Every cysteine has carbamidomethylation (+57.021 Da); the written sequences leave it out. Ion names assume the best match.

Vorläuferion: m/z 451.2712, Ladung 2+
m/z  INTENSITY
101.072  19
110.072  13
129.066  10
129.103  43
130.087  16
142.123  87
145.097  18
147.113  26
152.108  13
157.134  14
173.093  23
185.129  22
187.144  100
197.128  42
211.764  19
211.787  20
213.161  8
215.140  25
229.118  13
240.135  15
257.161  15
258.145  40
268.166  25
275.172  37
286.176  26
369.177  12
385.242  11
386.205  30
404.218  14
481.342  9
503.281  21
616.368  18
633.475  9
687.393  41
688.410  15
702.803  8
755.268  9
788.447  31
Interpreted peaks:
mz,ion
101.072,Q immonium
129.103,y1-H2O
130.087,y1-NH3
145.097,internal TA-CO
147.113,y1
157.134,internal AL-CO
173.093,internal TA
185.129,internal AL
187.144,a2
197.128,b2-H2O
213.161,internal LV
215.140,b2
229.118,internal VE
257.161,y2-H2O
258.145,y2-NH3
268.166,b3-H2O
275.172,y2
286.176,b3
385.242,internal TALV
386.205,y3-H2O
404.218,y3
503.281,y4
616.368,y5
788.447,y7
Putative IDs:
* ITALVEQK, probability 99%
PTMs: none | Chemical formula: C40H72N10O13 | Precursor error: -0.2 ppm | Intensity explained: 69% | Source protein: ABC transporter substrate-binding protein (ttg2D, Q0K680) | Protein positions: 60-67 | Order not fixed by the main ion series: none

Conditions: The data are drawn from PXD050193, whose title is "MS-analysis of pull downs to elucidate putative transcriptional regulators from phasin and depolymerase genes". organism=Cupriavidus necator H16. Experimental condition: strain: Re2058/pCB113 (derived from H16); material: promoter pull-down eluate from crude protein extract; medium: mineral salts medium with canola oil and urea; treatment: promoter DNA pull-down. The digest was prepared with trypsin. Mass spectrometer used: Q Exactive HF. Note that fragments of known charge are reported as if singly charged.